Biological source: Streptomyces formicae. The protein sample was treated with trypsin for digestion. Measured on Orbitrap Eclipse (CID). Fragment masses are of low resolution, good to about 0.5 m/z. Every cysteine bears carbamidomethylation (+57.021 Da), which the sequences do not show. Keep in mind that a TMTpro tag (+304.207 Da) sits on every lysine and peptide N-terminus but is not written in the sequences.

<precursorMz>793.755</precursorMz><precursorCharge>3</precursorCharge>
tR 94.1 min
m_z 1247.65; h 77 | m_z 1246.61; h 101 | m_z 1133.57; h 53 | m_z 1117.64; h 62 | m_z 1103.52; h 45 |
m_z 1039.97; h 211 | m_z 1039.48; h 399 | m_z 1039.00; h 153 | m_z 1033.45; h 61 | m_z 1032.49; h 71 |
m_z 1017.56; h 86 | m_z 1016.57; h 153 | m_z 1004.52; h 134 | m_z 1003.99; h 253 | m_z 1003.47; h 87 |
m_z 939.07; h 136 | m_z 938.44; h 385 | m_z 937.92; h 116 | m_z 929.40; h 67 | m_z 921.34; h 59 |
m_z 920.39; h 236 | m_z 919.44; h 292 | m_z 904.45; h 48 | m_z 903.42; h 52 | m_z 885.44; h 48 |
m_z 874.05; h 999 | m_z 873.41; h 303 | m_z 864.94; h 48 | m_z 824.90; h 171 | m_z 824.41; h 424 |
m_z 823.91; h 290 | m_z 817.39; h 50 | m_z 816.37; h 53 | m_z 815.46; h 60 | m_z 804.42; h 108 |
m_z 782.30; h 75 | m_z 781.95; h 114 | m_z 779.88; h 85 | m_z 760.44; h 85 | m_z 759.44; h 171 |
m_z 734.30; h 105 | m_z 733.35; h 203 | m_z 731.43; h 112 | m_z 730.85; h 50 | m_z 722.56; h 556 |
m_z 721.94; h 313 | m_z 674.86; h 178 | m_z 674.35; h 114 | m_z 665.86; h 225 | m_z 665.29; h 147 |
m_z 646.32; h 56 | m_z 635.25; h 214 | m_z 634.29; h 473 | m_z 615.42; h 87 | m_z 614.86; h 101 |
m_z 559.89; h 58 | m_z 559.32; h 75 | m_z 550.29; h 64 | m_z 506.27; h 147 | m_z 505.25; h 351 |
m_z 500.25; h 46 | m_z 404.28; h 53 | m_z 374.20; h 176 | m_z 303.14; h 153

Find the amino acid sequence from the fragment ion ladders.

The neutral mass of the precursor (m/z 793.755, 3+) is 2378.243 Da.

y series, C-terminal end first, starting from the mass of water plus a proton (19.018):
y2 303.14: +284.12 = maybe F + H, or H + M(+15.99), or Q + R; order not shown
y3 374.20: +71.06 = A
y4 505.25: +131.05 = M
y5 634.29: +129.04 = E
y6 733.35: +99.06 = V
y7 804.42: +71.07 = A
y8 919.44: +115.02 = D
y9 1032.49: +113.05 = L/I
y10 1133.57: +101.08 = T
Last y ion to MH+: 1245.68 = a gap, not read here

We read the b series from the N-terminus, starting from a proton (1.007):
b1 404.28: +403.27 = V with the terminal +304.21
b3 646.32: +242.04 = maybe E + L/I, or N + Q; order not shown
b4 759.44: +113.12 = L/I
b6 903.42: +143.98 = maybe G + S; order not shown
b7 1016.57: +113.15 = L/I
b8 1117.64: +101.07 = T
b9 1246.61: +128.97 = E

Combined: V[242.04]L[143.98]LTETLDAVEMA[284.12]. These steps give only the mass of each gap. L stands for leucine or isoleucine, which have the same mass.

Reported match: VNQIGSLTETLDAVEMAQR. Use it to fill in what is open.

Gap 242.04 -> NQ (242.102)
Gap 143.98 -> GS (144.053)
Gap 284.12 -> QR (284.160)
The whole peptide comes to 2378.244 Da, against 2378.243 measured.

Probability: 99%
Annotation: [(303.14, "y2"), (374.20, "y3"), (404.28, "b1"), (500.25, "b2-H2O"), (505.25, "y4"), (506.27, "y4 isotope"), (614.86, "b9-H2O++"), (634.29, "y5"), (635.25, "y5 isotope"), (646.32, "b3"), (674.86, "b10++"), (721.94, "b11-H2O++"), (733.35, "y6"), (734.30, "y6 isotope"), (759.44, "b4"), (760.44, "b4 isotope"), (782.30, "y14++"), (804.42, "y7"), (824.41, "b13++"), (873.41, "b14++"), (885.44, "b6-H2O"), (903.42, "b6"), (919.44, "y8"), (938.44, "b15++"), (1003.99, "b16++"), (1016.57, "b7"), (1017.56, "b7 isotope"), (1032.49, "y9"), (1039.48, "b17++"), (1103.52, "b18++"), (1117.64, "b8"), (1133.57, "y10"), (1246.61, "b9"), (1247.65, "b9 isotope")]